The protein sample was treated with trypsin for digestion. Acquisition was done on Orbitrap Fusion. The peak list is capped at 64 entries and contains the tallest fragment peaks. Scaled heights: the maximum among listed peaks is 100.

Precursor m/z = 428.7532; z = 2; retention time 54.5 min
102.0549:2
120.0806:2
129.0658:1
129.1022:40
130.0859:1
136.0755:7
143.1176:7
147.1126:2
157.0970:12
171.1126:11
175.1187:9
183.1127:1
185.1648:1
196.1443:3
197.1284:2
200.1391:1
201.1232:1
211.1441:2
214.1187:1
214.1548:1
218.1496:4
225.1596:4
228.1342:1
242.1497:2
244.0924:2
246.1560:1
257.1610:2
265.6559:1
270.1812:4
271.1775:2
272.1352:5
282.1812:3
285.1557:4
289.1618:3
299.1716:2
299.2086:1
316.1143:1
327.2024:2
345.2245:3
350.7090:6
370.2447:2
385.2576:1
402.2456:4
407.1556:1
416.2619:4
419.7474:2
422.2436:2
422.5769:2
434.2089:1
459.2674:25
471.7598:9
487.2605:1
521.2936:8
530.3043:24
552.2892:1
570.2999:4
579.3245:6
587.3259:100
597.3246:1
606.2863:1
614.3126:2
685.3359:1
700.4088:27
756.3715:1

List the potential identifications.
GVIGAGINR
Certainty: 99%

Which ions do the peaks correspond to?
175.12: y1; 289.16: y2; 402.25: y3; 459.27: y4; 530.30: y5; 265.66: y5^2; 587.33: y6; 700.41: y7; 350.71: y7^2; 157.10: b2; 270.18: b3; 327.20: b4; 272.14: y2-17; 570.30: y6-17; 129.10: a2; 299.21: a4; 419.75: precursor-18^2; 129.07: int. GA; 143.12: int. IG-28; 171.11: int. IG; 200.14: int. IN-28; 228.13: int. IN; 242.15: int. IGA; 285.16: int. GIN; 299.17: int. IGAG

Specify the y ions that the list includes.
y1, y2, y3, y4, y5, y6 and y7.

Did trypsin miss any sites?
No missed sites.